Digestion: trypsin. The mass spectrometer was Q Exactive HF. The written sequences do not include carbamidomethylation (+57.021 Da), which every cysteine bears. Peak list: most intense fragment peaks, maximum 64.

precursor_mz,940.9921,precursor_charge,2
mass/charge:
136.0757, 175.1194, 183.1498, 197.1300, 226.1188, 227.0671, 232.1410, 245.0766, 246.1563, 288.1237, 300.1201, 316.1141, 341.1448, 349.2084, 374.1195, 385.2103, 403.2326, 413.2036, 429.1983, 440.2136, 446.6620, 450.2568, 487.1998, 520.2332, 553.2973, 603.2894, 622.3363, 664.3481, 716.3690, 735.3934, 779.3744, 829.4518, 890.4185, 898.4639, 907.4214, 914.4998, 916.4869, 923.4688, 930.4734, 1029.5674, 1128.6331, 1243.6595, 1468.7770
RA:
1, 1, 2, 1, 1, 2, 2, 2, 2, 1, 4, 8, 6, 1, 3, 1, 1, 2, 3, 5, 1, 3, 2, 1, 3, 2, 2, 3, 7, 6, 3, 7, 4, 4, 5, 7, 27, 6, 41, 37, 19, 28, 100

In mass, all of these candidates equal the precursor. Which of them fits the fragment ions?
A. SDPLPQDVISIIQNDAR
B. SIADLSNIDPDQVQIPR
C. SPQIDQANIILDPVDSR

Option A.

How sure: 0.99
Fragment assignments:
y1+ 175.1194
y2+ 246.1563
y5+ 603.2894
y6+ 716.3690
y7+ 829.4518
y8+ 916.4869
y9+ 1029.5674
y10+ 1128.6331
y11+ 1243.6595
y11++ 622.3363
y13+ 1468.7770
b3+ 300.1201
b4+ 413.2036
a4+ 385.2103
internal PQ 226.1188
internal PQD 341.1448
internal PQDV 440.2136
internal PQDVI 553.2973